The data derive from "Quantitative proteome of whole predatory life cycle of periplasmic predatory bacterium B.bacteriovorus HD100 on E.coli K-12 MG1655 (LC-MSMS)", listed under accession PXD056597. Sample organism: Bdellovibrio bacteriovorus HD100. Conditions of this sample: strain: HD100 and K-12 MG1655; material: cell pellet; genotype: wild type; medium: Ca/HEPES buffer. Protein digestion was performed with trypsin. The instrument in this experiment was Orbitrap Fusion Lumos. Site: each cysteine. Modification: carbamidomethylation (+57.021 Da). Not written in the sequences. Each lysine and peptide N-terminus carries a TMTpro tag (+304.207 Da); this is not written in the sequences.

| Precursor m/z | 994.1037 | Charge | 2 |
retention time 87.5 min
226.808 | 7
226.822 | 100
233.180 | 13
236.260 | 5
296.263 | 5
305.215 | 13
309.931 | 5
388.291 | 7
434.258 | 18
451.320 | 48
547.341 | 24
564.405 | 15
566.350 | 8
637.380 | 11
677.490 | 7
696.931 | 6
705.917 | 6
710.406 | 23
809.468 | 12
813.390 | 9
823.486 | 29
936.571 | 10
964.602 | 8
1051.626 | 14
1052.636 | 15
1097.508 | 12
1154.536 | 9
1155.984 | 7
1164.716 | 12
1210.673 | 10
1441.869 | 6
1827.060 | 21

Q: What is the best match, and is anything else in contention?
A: ELYLISGETLLK
Certainty: very high, 99%

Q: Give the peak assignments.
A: whole tag 305.22, b1 434.26, y1 451.32, b2 547.34, y2 564.41, y3 677.49, b3 710.41, b4 823.49, b5 936.57, y6 964.60, y7 1051.63, y7 isotope 1052.64, y8 1164.72

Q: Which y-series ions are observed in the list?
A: y1, y2, y3, y6, y7 and y8.

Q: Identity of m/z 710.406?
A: The ion at m/z 710.406 is b3, corresponding to the first 3 residues (ELY), charge 1+.

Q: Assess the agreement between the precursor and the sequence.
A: With a calculated m/z of 994.1022, the error comes to +1.5 ppm.